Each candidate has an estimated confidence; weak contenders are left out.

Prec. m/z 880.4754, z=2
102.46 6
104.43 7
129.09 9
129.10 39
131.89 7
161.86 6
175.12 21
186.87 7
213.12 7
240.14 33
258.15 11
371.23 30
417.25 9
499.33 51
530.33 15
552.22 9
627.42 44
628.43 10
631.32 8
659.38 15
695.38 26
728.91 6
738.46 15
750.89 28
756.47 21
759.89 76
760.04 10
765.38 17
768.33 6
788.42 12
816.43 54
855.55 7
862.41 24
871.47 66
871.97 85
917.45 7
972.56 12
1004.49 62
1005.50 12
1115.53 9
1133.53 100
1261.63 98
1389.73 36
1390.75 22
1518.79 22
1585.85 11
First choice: KIEKKESEEELIER [confident]
PTMs: none | Elemental formula: C75H130N20O28 | Error: -0.1 ppm | Bond coverage: 13 of 13 | Protein's organism: Methanococcus maripaludis | Neutral mass: 1758.936 Da | Residues whose order the peaks leave open: none
Fragment ions:
175.12 → y1
240.14 → internal EK-18
258.15 → internal EK
371.23 → b3
417.25 → y3
499.33 → b4
530.33 → y4
627.42 → b5
631.32 → y10(2+)
659.38 → y5
695.38 → y11(2+)
728.91 → b12(2+)
738.46 → b6-18
750.89 → y12-18(2+)
756.47 → b6
759.89 → y12(2+)
788.42 → y6
816.43 → y13(2+)
871.47 → parent-18(2+)
871.97 → parent-17(2+)
917.45 → y7
972.56 → b8
1004.49 → y8
1115.53 → y9-18
1133.53 → y9
1261.63 → y10
1389.73 → y11
1518.79 → y12
1585.85 → b13

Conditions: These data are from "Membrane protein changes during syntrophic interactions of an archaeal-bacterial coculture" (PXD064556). The study's record names Nitratidesulfovibrio vulgaris str. Hildenborough and Methanococcus maripaludis S2. Experimental condition: treatment: monoculture; material: whole cells; medium: CCMA medium, anaerobic, 37 °C; time: stationary phase. Proteolytic enzyme: trypsin. MS/MS on Orbitrap Exploris 480, fragmentation by HCD.